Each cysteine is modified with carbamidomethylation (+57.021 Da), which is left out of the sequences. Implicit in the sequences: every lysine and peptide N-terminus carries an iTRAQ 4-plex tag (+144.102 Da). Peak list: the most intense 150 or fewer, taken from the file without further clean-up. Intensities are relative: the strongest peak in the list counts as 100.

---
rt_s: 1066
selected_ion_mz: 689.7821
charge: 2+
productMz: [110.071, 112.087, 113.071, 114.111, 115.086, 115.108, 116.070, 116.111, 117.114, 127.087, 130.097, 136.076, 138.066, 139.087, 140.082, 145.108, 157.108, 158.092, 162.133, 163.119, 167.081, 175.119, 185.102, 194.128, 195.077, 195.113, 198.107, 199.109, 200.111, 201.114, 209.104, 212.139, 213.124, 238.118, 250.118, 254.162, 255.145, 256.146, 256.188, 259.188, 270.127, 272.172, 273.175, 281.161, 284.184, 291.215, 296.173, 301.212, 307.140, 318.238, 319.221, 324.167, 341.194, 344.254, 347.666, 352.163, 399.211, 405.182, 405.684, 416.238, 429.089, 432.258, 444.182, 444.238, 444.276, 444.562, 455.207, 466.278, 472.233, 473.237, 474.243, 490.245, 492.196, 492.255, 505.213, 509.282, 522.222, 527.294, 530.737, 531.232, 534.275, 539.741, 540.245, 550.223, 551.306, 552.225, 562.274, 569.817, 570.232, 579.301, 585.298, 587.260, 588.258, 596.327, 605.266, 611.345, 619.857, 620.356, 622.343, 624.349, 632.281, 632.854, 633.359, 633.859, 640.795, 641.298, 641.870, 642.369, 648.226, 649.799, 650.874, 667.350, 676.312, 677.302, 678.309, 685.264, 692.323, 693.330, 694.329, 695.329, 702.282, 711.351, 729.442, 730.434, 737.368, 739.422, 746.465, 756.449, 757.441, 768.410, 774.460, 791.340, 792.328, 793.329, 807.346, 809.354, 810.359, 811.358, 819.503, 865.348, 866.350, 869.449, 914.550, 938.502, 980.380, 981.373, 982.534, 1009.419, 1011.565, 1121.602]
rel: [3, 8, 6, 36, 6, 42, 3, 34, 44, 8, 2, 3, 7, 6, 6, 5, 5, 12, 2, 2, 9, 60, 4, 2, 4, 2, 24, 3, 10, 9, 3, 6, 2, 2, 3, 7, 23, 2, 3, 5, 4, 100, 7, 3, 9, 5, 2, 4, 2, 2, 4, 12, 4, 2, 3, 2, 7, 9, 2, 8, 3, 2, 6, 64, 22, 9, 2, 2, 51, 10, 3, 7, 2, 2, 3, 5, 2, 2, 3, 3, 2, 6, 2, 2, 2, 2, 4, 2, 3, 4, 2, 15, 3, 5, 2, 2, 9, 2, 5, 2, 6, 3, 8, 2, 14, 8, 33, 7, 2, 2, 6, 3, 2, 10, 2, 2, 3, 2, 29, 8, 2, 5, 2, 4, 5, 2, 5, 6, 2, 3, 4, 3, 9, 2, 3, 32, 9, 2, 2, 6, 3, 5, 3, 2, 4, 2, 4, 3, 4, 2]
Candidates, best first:
* RDYDDMS(ph)PR | 0.99
Modified residues: phosphorylation on S7
Precursor error: -0.7 ppm
Share of listed intensity explained: 57%
Cleavages seen: 7 of 8
Protein's organism: Homo sapiens
Peak assignments:
112.09	imm R-NH3
114.11	reporter
115.11	reporter
116.11	reporter
117.11	reporter
136.08	imm Y
145.11	tag ion
157.11	y_1-H2O
158.09	y_1-NH3
175.12	y_1
254.16	y_2-H2O
255.15	y_2-NH3
256.15	y_2-NH3 13C
272.17	y_2
273.18	y_2 13C
301.21	b_1
341.19	y_3-H3PO4
347.67	b_4^2+
399.21	b_2-NH3
405.18	b_5^2+
405.68	b_5^2+ 13C
416.24	b_2
472.23	y_4-H3PO4
473.24	y_4-H3PO4 13C
474.24	y_4-H3PO4 13C2
505.21	b_7-H3PO4^2+
551.31	a_3
562.27	b_3-NH3
579.30	b_3
587.26	y_5-H3PO4
588.26	y_5-H3PO4 13C
640.80	precursor-H3PO4^2+
641.30	precursor-H3PO4^2+ 13C
676.31	b_4-H2O
677.30	b_4-NH3
678.31	b_4-NH3 13C
694.33	b_4
695.33	b_4 13C
702.28	y_6-H3PO4
791.34	b_5-H2O
792.33	b_5-NH3
793.33	b_5-NH3 13C
809.35	b_5
810.36	b_5 13C
811.36	b_5 13C2
865.35	y_7-H3PO4
866.35	y_7-H3PO4 13C
980.38	y_8-H3PO4
981.37	y_8-H3PO4 13C
1009.42	b_7-H3PO4

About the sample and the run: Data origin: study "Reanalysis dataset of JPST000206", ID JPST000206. Sample from Homo sapiens. Quantitative phosphoproteomics comparing a metastatic clone of the colorectal cancer cell line HCT116 with its non-metastatic parent clone. IMAC phosphopeptide enrichment, iTRAQ labelling (metastatic 116/117, parent 114/115), SCX fractionation, reversed-phase LC-MS/MS on LTQ Orbitrap Velos with HCD or CID fragmentation. The proteins had been digested by trypsin. What were the spectra measured on? LTQ Orbitrap Velos.